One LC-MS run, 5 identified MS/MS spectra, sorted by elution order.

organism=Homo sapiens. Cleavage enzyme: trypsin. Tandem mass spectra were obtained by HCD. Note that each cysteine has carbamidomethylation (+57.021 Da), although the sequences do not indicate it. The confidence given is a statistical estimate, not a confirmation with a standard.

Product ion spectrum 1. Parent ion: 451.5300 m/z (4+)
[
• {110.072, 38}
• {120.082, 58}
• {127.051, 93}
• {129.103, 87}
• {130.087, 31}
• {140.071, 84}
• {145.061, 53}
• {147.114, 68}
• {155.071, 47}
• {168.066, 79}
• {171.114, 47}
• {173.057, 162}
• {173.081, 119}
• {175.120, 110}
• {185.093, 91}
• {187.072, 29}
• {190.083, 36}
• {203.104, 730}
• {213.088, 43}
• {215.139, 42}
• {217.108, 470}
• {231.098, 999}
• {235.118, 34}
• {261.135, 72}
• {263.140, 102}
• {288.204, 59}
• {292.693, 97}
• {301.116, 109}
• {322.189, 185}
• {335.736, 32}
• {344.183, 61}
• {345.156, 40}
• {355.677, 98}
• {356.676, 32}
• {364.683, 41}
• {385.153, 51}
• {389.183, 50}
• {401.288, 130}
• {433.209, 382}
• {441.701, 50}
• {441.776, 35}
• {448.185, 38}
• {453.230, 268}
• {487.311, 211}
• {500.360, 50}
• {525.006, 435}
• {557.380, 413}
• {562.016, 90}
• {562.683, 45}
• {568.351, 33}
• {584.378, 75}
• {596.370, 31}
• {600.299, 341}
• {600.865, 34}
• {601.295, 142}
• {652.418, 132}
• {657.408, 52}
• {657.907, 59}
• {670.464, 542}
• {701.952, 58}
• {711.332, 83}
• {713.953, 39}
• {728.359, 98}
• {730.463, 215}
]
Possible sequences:
1) TEIGVLLRLSHPNIIK (90%)
Error: +7.2 ppm
Explained intensity: 38%
Neutral mass: 1802.091 Da
Order taken from the database: T1-E2, L6-R8, L9-H11, P12-I15
What each peak is:
* 147.114 = y1
* 584.378 = y5
* 292.693 = y5(2+)
* 652.418 = y11(2+)
* 701.952 = y12(2+)
* 730.463 = y13(2+)
* 487.311 = y13(3+)
* 525.006 = y14(3+)
* 231.098 = b2
* 344.183 = b3
* 441.776 = b8(2+)
* 129.103 = y1-18
* 130.087 = y1-17
* 213.088 = b2-18
* 203.104 = a2
* 110.072 = imm(H)

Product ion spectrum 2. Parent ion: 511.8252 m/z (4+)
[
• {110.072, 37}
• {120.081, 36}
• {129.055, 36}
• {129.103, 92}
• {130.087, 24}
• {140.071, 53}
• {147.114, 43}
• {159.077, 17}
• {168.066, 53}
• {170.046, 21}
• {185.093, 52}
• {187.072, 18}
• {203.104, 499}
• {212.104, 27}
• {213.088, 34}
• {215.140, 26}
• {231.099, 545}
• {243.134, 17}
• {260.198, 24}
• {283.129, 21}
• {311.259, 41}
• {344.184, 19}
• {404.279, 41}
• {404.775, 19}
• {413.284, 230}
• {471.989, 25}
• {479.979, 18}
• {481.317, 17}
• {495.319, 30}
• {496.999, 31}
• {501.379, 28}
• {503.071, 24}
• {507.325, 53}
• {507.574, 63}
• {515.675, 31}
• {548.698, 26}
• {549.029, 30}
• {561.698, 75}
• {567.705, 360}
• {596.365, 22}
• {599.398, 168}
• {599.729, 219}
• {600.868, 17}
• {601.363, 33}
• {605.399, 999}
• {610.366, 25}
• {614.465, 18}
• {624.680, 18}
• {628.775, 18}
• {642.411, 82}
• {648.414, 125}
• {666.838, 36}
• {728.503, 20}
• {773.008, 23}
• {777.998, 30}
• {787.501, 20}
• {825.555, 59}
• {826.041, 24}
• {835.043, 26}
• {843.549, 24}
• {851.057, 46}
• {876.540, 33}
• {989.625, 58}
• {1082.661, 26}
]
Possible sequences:
1) TEIGVLLRLSHPNIIKLK (99%)
Error: +7.3 ppm
Explained intensity: 72%
Neutral mass: 2043.272 Da
Order taken from the database: L6-S10, I15-K16
What each peak is:
* 147.114 = y1
* 260.198 = y2
* 501.379 = y4
* 614.465 = y5
* 728.503 = y6
* 825.555 = y7
* 413.284 = y7(2+)
* 773.008 = y13(2+)
* 515.675 = y13(3+)
* 548.698 = y14(3+)
* 851.057 = y15(2+)
* 567.705 = y15(3+)
* 605.399 = y16(3+)
* 648.414 = y17(3+)
* 231.099 = b2
* 344.184 = b3
* 1082.661 = b10
* 610.366 = b11(2+)
* 129.103 = y1-18
* 130.087 = y1-17
* 213.088 = b2-18
* 601.363 = b11-18(2+)
* 203.104 = a2
* 507.325 = parent-18(4+)
* 212.104 = internal-PN
* 215.140 = internal-EI-28
* 243.134 = internal-EI
* 110.072 = imm(H)
* 507.574 = parent-18(4+)+i
* 549.029 = y14(3+)+i

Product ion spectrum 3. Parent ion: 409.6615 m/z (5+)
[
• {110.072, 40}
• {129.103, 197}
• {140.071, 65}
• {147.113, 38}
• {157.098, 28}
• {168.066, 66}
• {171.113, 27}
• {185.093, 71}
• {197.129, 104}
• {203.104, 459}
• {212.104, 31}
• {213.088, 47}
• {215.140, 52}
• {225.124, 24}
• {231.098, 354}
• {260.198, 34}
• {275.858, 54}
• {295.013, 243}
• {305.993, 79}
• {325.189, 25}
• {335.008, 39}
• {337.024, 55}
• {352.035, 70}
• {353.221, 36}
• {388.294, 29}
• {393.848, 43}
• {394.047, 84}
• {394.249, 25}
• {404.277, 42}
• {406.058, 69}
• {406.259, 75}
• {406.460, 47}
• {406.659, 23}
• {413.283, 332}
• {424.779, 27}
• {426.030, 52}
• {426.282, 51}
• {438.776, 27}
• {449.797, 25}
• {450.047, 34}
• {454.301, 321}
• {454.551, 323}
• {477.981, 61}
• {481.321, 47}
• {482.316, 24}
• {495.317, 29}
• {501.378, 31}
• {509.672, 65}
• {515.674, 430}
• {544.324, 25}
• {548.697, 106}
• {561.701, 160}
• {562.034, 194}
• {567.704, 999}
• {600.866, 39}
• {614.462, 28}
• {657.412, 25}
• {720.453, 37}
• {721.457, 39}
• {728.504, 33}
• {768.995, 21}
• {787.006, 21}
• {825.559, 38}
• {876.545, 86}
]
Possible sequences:
1) TEIGVLLRLSHPNIIKLK (99%)
Error: +7.0 ppm
Explained intensity: 57%
Neutral mass: 2043.271 Da
Order taken from the database: T1-E2, L7-H11
What each peak is:
* 147.113 = y1
* 260.198 = y2
* 388.294 = y3
* 501.378 = y4
* 614.462 = y5
* 728.504 = y6
* 825.559 = y7
* 413.283 = y7(2+)
* 275.858 = y7(3+)
* 477.981 = y12(3+)
* 515.674 = y13(3+)
* 548.697 = y14(3+)
* 567.704 = y15(3+)
* 231.098 = b2
* 129.103 = y1-18
* 213.088 = b2-18
* 203.104 = a2
* 406.058 = parent-18(5+)
* 406.259 = parent-17(5+)
* 157.098 = internal-GV
* 171.113 = internal-IG
* 212.104 = internal-PN
* 325.189 = internal-PNI
* 110.072 = imm(H)
* 406.460 = parent-17(5+)+i
* 406.659 = parent-17(5+)+2i

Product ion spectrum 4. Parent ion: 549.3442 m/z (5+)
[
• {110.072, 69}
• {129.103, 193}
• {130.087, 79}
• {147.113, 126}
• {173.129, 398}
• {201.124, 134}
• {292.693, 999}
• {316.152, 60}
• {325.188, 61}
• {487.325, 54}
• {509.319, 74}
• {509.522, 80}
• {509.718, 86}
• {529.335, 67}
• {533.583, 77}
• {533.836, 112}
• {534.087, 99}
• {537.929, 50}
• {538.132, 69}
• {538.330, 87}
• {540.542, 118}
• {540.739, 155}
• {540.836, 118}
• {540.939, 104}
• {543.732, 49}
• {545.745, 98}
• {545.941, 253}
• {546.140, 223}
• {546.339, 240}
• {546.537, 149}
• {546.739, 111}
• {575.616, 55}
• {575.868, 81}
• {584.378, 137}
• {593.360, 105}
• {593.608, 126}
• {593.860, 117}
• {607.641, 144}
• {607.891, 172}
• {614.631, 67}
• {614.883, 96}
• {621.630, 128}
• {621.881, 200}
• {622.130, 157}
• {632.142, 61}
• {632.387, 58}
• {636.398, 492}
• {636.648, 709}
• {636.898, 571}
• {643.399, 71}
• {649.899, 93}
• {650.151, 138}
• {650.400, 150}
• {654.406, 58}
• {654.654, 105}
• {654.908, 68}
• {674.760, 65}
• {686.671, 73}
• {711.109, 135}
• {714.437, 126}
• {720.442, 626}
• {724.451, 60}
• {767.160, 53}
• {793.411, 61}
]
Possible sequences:
1) TVDKKIVRTEIGVLLRLSHPNIIK (90%)
Error: +7.4 ppm
Explained intensity: 43%
Neutral mass: 2741.685 Da
Order taken from the database: T1-V2, I6-V13, L14-S18, N21-I23
What each peak is:
* 147.113 = y1
* 487.325 = y4
* 584.378 = y5
* 292.693 = y5(2+)
* 724.451 = y19(3+)
* 767.160 = y20(3+)
* 509.319 = y22(5+)
* 201.124 = b2
* 316.152 = b3
* 720.442 = b13(2+)
* 674.760 = b18(3+)
* 129.103 = y1-18
* 130.087 = y1-17
* 173.129 = a2
* 545.745 = parent-18(5+)
* 545.941 = parent-17(5+)
* 325.188 = internal-PNI
* 110.072 = imm(H)
* 509.522 = y22(5+)+i
* 509.718 = y22(5+)+2i
* 546.140 = parent-17(5+)+i
* 546.339 = parent-17(5+)+2i
* 546.537 = parent-17(5+)+3i

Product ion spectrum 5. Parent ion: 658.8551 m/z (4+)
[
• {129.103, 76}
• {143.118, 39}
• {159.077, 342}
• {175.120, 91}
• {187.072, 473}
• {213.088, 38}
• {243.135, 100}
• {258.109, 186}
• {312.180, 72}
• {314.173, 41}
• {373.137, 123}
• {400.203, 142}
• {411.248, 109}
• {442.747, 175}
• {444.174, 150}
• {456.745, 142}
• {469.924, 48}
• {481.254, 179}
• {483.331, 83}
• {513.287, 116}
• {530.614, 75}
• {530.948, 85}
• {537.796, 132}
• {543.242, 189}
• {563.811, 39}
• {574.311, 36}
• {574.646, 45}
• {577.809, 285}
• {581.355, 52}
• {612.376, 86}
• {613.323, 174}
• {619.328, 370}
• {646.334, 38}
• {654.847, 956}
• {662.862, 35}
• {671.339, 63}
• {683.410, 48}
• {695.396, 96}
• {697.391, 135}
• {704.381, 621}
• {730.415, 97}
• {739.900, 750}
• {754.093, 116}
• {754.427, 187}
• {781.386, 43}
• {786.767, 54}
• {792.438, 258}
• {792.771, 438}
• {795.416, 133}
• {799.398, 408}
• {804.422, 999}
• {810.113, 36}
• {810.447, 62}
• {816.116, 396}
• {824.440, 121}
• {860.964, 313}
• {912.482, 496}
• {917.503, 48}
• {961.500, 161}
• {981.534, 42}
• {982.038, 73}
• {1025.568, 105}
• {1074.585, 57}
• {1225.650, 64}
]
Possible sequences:
1) DAADAVKQILEAVAYLHENGIVHR (99%)
Error: +5.5 ppm
Explained intensity: 93%
Neutral mass: 2631.391 Da
Order taken from the database: D1-A2, G20-I21
What each peak is:
* 175.120 = y1
* 312.180 = y2
* 411.248 = y3
* 581.355 = y5
* 695.396 = y6
* 824.440 = y7
* 961.500 = y8
* 481.254 = y8(2+)
* 1074.585 = y9
* 537.796 = y9(2+)
* 619.328 = y10(2+)
* 654.847 = y11(2+)
* 704.381 = y12(2+)
* 469.924 = y12(3+)
* 739.900 = y13(2+)
* 804.422 = y14(2+)
* 860.964 = y15(2+)
* 574.311 = y15(3+)
* 917.503 = y16(2+)
* 981.534 = y17(2+)
* 697.391 = y18(3+)
* 730.415 = y19(3+)
* 754.093 = y20(3+)
* 792.438 = y21(3+)
* 816.116 = y22(3+)
* 187.072 = b2
* 258.109 = b3
* 373.137 = b4
* 444.174 = b5
* 543.242 = b6
* 671.339 = b7
* 799.398 = b8
* 400.203 = b8(2+)
* 912.482 = b9
* 456.745 = b9(2+)
* 1025.568 = b10
* 513.287 = b10(2+)
* 577.809 = b11(2+)
* 1225.650 = b12
* 613.323 = b12(2+)
* 662.862 = b13(2+)
* 646.334 = y11-17(2+)
* 795.416 = y14-18(2+)
* 781.386 = b8-18
* 159.077 = a2
* 243.135 = internal-LE
* 314.173 = internal-LEA
* 483.331 = internal-KQIL
* 574.646 = y15(3+)+i
* 754.427 = y20(3+)+i
* 792.771 = y21(3+)+i
* 982.038 = y17(2+)+i